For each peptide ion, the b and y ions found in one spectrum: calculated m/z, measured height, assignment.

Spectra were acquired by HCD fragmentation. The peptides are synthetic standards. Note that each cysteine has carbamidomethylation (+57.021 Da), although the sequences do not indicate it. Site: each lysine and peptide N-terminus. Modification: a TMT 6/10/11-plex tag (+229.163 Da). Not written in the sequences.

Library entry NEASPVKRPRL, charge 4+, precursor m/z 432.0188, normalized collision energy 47
288.20: 1 y2+
333.23: 1 y6+++
344.21: 85 b1+
365.58: 1 y7+++
385.26: 16 y3+
394.59: 1 y8+++
418.27: 2 y9+++
473.26: 100 b2+
499.35: 1 y6++
544.29: 23 b3+
547.87: 2 y7++
631.32: 11 b4+

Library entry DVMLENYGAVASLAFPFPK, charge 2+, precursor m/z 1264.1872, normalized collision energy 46
345.20: 100 b1+
376.28: 19 y1+
444.27: 62 b2+
473.33: 55 y2+
575.31: 67 b3+
620.40: 3 y3+
688.39: 30 b4+
717.45: 4 y4+
817.43: 27 b5+
931.48: 24 b6+
1094.54: 4 b7+
1151.56: 7 b8+
1222.60: 4 b9+

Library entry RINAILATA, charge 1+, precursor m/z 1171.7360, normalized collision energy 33
386.27: 100 b1+
613.40: 22 b3+
797.52: 42 b5+
910.60: 42 b6+
981.64: 38 b7+
1082.69: 44 b8+

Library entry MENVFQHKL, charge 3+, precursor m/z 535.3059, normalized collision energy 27
313.71: 80 y3++
361.21: 4 b1+
377.74: 18 y4++
451.28: 31 y5++
489.36: 100 y2+
490.25: 11 b2+
500.81: 4 y6++
558.28: 51 b7++
604.30: 51 b3+
626.42: 100 y3+
703.36: 93 b4+
754.48: 29 y4+
850.43: 38 b5+
901.55: 7 y5+
978.49: 33 b6+

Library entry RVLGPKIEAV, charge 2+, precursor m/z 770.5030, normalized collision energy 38
386.27: 35 b1+
485.34: 9 b2+
555.38: 44 b6++
598.42: 23 b3+
611.92: 27 b7++
655.45: 8 b4+
676.44: 100 b8++
711.96: 26 b9++
752.50: 5 b5+
788.51: 5 y5+
885.56: 9 y6+
942.58: 20 y7+
1055.67: 8 y8+
1154.73: 15 y9+

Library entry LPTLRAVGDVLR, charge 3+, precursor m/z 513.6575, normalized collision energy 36
175.12: 38 y1+
288.20: 2 y2+
343.25: 21 b1+
387.27: 38 y3+
405.77: 12 b5++
441.29: 2 b6++
443.27: 1 y8++
490.83: 1 b7++
499.81: 2 y9++
502.30: 2 y4+
519.34: 2 b8++
541.35: 19 b3+
559.32: 20 y5+
576.85: 100 b9++
598.86: 25 y11++
626.38: 27 b10++
654.44: 5 b4+
658.39: 11 y6+
682.93: 16 b11++
729.43: 20 y7+
1152.69: 2 b9+
1251.76: 1 b10+

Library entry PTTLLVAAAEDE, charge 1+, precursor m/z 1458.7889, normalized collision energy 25
428.27: 6 b2+
529.32: 7 b3+
642.40: 28 b4+
755.49: 60 b5+
854.55: 100 b6+
925.59: 68 b7+
996.63: 63 b8+
1067.67: 42 b9+
1196.71: 33 b10+
1311.74: 24 b11+

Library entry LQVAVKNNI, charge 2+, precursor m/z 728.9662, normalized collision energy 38
343.25: 79 b1+
471.31: 100 b2+
549.38: 34 b6++
570.38: 47 b3+
606.40: 34 b7++
641.42: 71 b4+
663.42: 45 b8++
717.45: 50 y4+
740.49: 48 b5+
816.51: 28 y5+
887.55: 47 y6+
986.62: 28 y7+
1114.68: 35 y8+